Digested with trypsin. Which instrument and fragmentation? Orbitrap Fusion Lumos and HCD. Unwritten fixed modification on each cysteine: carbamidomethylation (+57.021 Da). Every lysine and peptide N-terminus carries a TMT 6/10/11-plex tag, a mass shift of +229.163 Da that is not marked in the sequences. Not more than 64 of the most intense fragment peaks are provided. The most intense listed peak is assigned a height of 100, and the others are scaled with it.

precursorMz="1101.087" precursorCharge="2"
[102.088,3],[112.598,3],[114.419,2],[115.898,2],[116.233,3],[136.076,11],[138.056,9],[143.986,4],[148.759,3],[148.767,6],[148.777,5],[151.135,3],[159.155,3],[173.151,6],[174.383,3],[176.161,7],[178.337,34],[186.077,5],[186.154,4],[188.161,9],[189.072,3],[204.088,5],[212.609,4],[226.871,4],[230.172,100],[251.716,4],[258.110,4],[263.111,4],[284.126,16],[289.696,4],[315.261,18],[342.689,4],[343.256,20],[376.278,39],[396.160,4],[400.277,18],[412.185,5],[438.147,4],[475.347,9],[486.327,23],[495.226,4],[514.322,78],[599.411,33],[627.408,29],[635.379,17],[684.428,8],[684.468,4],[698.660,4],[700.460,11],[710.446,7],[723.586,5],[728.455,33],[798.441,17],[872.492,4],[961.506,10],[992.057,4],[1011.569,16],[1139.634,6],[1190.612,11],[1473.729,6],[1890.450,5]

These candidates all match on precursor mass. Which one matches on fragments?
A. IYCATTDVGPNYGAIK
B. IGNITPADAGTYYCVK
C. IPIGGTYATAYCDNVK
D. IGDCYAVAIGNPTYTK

B: IGNITPADAGTYYCVK.

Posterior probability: 0.99
Interpreted peaks: y1 = 376.278, y2 = 475.347, y3 = 635.379, y4 = 798.441, y5 = 961.506, y8 = 1190.612, y11 = 1473.729, b1 = 343.256, b2 = 400.277, b3 = 514.322, b4 = 627.408, b5 = 728.455, b8 = 1011.569, b10 = 1139.634, b5-H2O = 710.446, a1 = 315.261, a3 = 486.327, a4 = 599.411, a5 = 700.460, internal ADA = 258.110, internal PAD = 284.126, internal PADAG = 412.185, immonium Y = 136.076, cleaved tag = 230.172